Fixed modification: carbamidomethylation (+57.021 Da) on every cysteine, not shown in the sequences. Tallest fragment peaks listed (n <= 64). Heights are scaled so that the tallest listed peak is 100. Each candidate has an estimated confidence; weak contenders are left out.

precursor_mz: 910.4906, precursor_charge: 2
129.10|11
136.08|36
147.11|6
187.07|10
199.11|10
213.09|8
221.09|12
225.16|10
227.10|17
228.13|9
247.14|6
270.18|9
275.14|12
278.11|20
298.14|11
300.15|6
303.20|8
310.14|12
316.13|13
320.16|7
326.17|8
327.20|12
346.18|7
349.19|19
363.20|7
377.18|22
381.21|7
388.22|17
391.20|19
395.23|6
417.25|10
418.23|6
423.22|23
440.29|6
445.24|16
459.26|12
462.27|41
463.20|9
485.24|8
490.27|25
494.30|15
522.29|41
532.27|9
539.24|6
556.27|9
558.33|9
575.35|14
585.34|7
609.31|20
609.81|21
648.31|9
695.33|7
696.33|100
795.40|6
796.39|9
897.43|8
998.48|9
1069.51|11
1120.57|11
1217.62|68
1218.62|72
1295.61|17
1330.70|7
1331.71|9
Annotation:
- y1, 147.11
- y3, 381.21
- y5, 696.33
- y6, 795.40
- y9, 1120.57
- y10, 1217.62
- y10(2+), 609.31
- y11, 1330.70
- b4, 391.20
- b5, 490.27
- y1-18, 129.10
- y3-18, 363.20
- b6-18, 585.34
- a5, 462.27
- GVL internal, 270.18
- GYG internal, 278.11
- PPD internal, 310.14
- YGV internal, 320.16
- PDL internal, 326.17
- GYGV internal, 377.18
- LPPD internal, 423.22
- PW[Dioxidation]F internal, 463.20
- PPDLV internal, 522.29
- imm Y, 136.08
- y10(2+)+i, 609.81
- y10+i, 1218.62
- y11+i, 1331.71
Peptide candidates: {"LGYGVLPPDLVPW[Dioxidation]FSK": 0.85}
Elemental formula: C89H130N18O23; Calculated mass: 1818.9556 Da; Share of listed intensity explained: 62%; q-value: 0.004; Species: Coprothermobacter proteolyticus; Precursor neutral mass: 1818.967 Da; Stretches of unproven order: L1-G4, P8-L10, P12-W13, F14-S15

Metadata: Experimental condition: organism: SEM1b microbial consortium (Ruminiclostridium thermocellum, Coprothermobacter proteolyticus, Methanothermobacter thermautotrophicus and others); material: cells from culture; medium: spruce cellulose medium; time: 13 h. Digestion protease: trypsin. These are HCD spectra acquired on Q Exactive.